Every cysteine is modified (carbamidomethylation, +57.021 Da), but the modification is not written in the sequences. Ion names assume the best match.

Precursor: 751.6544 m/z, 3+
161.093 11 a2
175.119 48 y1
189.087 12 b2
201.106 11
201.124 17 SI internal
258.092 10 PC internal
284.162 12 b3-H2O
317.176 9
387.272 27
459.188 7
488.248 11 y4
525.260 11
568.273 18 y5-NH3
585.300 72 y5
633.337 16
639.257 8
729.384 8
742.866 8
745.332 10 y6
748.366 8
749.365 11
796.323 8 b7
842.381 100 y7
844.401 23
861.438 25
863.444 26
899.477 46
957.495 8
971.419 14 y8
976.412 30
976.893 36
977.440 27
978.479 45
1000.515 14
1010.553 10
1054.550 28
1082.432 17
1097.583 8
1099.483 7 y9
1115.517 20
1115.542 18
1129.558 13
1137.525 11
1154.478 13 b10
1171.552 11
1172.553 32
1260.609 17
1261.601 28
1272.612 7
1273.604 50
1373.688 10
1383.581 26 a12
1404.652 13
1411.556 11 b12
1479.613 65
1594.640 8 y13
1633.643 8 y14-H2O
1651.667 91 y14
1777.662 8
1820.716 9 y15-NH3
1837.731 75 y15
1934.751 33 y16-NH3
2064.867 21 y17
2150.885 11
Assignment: TSINWGDTQEQEPCPPTDR + a sodium ion in place of a proton (+21.982 Da) (site open)
Reliability: very likely, 90%
Source protein: Uncharacterized protein (g.33585, A0A1B6ERD3) | Location: 238-256 | Measured neutral mass: 2251.941 Da

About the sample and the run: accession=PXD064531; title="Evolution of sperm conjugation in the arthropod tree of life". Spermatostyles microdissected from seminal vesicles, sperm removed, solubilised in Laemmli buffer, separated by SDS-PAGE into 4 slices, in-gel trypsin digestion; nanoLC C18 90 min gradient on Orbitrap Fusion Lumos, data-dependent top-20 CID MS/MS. Sample details: organism: Cuerna striata; material: spermatostyles (pooled from several males); extract: SDS-PAGE gel slice, in-gel tryptic digest; fraction: gel slice 2. Proteins were proteolysed with trypsin. The mass spectrometer used for acquisition was Orbitrap Fusion Lumos.